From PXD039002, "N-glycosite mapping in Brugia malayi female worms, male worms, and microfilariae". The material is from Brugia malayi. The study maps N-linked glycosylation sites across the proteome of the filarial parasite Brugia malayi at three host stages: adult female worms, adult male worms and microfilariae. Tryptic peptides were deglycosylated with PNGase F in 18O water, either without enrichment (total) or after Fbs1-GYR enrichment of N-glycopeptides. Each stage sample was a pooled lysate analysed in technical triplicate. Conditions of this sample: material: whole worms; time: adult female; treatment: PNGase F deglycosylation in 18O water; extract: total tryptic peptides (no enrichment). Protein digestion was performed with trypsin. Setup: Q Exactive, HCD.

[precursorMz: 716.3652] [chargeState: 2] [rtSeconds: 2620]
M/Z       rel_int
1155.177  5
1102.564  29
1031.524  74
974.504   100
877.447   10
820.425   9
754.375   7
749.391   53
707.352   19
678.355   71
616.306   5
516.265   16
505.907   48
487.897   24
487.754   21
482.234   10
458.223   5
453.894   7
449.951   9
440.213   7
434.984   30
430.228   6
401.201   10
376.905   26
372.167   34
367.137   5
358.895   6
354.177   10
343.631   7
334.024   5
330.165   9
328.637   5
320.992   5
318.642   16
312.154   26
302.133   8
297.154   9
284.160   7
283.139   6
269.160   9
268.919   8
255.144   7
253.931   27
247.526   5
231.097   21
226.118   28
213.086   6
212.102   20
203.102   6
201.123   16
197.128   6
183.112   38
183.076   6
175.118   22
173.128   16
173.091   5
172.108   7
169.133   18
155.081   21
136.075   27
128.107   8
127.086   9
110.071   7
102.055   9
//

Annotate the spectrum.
{"175.12": "y1+", "482.23": "y4+", "678.36": "y6+", "749.39": "y7+", "820.43": "y8+", "877.45": "y9+", "974.50": "y10+", "487.75": "y10++", "1031.52": "y11+", "516.27": "y11++", "1102.56": "y12+", "616.31": "y13++", "201.12": "b2+", "330.17": "b3+", "401.20": "b4+", "458.22": "b5+", "754.38": "b9+", "430.23": "y9-H2O++", "183.11": "b2-H2O+", "312.15": "b3-H2O+", "440.21": "b5-H2O+", "173.13": "a2+", "707.35": "prec-H2O++", "127.09": "internal GP-CO", "155.08": "internal GP", "169.13": "internal PV-CO", "197.13": "internal PV", "203.10": "internal TE-CO", "212.10": "internal GPG", "213.09": "internal TE-H2O", "226.12": "internal AGP", "231.10": "internal TE", "283.14": "internal AGPG", "284.16": "internal PVS", "297.15": "internal PGAA", "302.13": "internal TEA", "102.06": "imm E", "136.08": "imm Y"}

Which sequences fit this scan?
VTEAGPGAAPVSGYR - 99%

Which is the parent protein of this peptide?
40S ribosomal protein S10, putative (bma-rps-10, A0A0K0J8D0), residues 125 to 139.